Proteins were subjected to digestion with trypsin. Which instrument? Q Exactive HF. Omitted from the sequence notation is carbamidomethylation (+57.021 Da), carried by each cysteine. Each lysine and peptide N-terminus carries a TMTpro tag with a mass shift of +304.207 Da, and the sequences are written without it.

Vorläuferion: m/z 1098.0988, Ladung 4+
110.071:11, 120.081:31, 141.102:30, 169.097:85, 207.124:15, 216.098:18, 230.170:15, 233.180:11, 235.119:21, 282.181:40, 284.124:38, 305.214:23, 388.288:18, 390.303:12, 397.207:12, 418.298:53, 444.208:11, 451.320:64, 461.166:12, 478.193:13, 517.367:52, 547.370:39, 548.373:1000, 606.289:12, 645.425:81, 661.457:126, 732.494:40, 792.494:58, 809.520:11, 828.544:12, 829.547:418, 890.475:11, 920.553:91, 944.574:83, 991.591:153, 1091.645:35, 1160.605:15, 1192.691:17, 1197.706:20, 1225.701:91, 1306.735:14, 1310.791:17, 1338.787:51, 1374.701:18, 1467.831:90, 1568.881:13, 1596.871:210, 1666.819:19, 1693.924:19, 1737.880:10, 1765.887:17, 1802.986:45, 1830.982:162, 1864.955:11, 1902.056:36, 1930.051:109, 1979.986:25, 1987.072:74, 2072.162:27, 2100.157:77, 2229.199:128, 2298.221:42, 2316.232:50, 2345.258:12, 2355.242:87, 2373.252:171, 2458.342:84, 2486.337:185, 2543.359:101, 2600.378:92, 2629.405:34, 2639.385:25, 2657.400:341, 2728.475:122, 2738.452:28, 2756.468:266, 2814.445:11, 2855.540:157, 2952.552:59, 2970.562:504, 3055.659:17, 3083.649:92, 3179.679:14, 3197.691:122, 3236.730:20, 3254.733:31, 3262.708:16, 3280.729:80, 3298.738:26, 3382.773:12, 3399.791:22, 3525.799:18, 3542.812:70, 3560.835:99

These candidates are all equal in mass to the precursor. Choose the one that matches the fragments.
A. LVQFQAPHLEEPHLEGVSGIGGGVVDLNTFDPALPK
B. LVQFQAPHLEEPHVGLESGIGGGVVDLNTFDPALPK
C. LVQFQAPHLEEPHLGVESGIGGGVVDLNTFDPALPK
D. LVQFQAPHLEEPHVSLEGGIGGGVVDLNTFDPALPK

Best fit: B
Matches (b and y ions) = 36 for A, 39 for B, 37 for C and 36 for D.

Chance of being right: 99%
Fragment annotation: y2 at 548.37, b26 at 2970.56, y5 at 829.55, b23 at 2657.40, b24 at 2756.47, b11 at 1596.87, b20 at 2486.34, b19 at 2373.25, b13 at 1830.98, b25 at 2855.54, b6 at 991.59, b17 at 2229.20, y3 at 661.46, a24 at 2728.48, b28 at 3197.69, b14 at 1930.05, b21 at 2543.36, b31 at 3560.84, b22 at 2600.38, b27 at 3083.65, b8 at 1225.70, b5 at 920.55, b10 at 1467.83, b19-H2O at 2355.24, internal AP at 169.10, a20 at 2458.34, y6 at 944.57, b3 at 645.43, b29-H2O at 3280.73, b16 at 2100.16, b15 at 1987.07, b31-H2O at 3542.81, y1 at 451.32, b26-H2O at 2952.55, b4 at 792.49, b1 at 418.30, b2 at 517.37, b9 at 1338.79, b18 at 2316.23, a13 at 1802.99, b18-H2O at 2298.22, y4 at 732.49, internal PAL at 282.18, internal DPA at 284.12, a14 at 1902.06, y7 at 1091.65, a23 at 2629.41, F immonium at 120.08, internal AP-CO at 141.10, b24-H2O at 2738.45, a16 at 2072.16, b29 at 3298.74, b23-H2O at 2639.39, tag ion at 305.21, internal PH at 235.12, a8 at 1197.71, b12 at 1693.92, internal NT at 216.10, a9 at 1310.79, a27 at 3055.66, y8 at 1192.69, internal PH-CO at 207.12, y9 at 1306.74, b28-H2O at 3179.68, a11 at 1568.88, internal NTFD at 478.19, internal PHLEE at 606.29, a19 at 2345.26, internal DPAL at 397.21, a1 at 390.30, H immonium at 110.07, b33++ at 1864.96, internal DLNT at 444.21